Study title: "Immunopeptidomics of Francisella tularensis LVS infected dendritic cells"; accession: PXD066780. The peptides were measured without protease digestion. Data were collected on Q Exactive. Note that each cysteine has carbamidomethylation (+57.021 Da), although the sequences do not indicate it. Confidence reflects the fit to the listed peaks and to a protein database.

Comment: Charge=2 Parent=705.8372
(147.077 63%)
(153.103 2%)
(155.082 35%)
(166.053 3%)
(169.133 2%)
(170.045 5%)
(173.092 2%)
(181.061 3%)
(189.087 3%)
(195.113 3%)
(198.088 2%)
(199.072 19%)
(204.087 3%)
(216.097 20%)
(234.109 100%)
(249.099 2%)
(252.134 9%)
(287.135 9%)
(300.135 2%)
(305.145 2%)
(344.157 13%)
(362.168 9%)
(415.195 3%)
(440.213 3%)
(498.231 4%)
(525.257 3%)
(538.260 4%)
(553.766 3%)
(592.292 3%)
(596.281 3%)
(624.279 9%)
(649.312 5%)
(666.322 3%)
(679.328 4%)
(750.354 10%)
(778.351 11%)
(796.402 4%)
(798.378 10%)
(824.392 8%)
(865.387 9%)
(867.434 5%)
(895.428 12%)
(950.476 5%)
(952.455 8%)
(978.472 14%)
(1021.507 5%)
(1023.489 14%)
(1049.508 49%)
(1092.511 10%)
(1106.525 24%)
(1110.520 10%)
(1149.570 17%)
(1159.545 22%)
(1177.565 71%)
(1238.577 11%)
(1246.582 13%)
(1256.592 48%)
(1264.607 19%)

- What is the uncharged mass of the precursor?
  In daltons, 1409.660, from (m/z − 1.00728) × 2.

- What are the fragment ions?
  147.077 -> y1 +Q; 234.109 -> y2 +S; 305.145 -> y3 +A; 362.168 -> y4 +G; 1159.545 -> y11; 1256.592 -> y12 +P; 155.082 -> b2 +GP; 252.134 -> b3 +P; 649.312 -> b6 +PYH; 778.351 -> b7 +E; 865.387 -> b8 +S; 978.472 -> b9 +L; 1049.508 -> b10 +A; 525.257 -> b10++; 1106.525 -> b11 +G; 553.766 -> b11++; 1177.565 -> b12 +A; 1264.607 -> b13 +S; 216.097 -> y2-H2O; 287.135 -> y3-H2O; 344.157 -> y4-H2O; 415.195 -> y5-H2O; 1238.577 -> y12-H2O; 1246.582 -> b13-H2O; 750.354 -> a7; 950.476 -> a9; 1021.507 -> a10; 1149.570 -> a12; 195.113 -> internal-PP; 592.292 -> internal-PPPYH; 624.279 -> internal-PPYHE

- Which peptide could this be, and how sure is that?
  1) GPPPYHESLAGASQ (99%)

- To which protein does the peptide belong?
  Protein shisa-5 (Shisa5, Q9D7I0, Mus musculus), residues 207 to 220.

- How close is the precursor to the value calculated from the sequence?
  By calculation the m/z is 705.8360, which means an error of +1.6 ppm.

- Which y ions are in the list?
  y1, y2, y3, y4, y11 and y12.

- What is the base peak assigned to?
  m/z 234.109 is due to y2, that is, the last 2 residues (SQ), charge 1+.